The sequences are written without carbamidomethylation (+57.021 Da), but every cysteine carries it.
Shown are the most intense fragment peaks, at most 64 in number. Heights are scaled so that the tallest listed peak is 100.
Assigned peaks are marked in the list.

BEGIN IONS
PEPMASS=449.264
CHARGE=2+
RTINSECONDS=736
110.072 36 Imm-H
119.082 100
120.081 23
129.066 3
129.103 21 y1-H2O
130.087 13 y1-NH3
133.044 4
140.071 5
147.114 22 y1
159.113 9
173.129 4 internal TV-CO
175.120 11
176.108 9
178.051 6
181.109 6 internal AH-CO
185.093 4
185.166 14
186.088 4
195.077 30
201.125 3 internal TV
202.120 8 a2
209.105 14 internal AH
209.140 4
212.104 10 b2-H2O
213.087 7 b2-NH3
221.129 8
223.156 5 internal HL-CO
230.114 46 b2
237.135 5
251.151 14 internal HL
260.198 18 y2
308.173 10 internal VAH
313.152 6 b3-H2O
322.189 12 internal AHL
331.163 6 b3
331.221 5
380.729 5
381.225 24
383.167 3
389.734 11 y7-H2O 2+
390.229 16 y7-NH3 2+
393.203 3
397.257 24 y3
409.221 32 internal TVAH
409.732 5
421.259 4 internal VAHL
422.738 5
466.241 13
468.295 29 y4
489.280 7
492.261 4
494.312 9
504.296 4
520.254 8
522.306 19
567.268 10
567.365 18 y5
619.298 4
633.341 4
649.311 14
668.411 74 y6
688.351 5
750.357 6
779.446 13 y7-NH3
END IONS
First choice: TQTVAHLK (almost certain)
PTMs: none
Formula: C39H68N12O12
Theoretical neutral mass: 896.5080 Da
Cleavages seen: 6 of 7
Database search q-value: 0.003
Taxon: Homo sapiens
Observed mass: 896.513 Da
Cleavage: one end was not made by the enzyme
Stretches of unproven order: T1-Q2

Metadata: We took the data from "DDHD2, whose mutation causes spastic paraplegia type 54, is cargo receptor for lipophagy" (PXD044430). The sample originates from Homo sapiens. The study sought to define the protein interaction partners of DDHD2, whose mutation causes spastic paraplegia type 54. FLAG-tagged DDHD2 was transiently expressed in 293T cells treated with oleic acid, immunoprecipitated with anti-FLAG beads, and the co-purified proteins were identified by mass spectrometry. Sample conditions: strain: 293T; material: cell lysate; genotype: FLAG-DDHD2 overexpression; treatment: oleic acid; extract: anti-FLAG immunoprecipitation. Protease used: trypsin. The mass spectrometer used was Orbitrap Fusion Lumos, with HCD as the fragmentation method.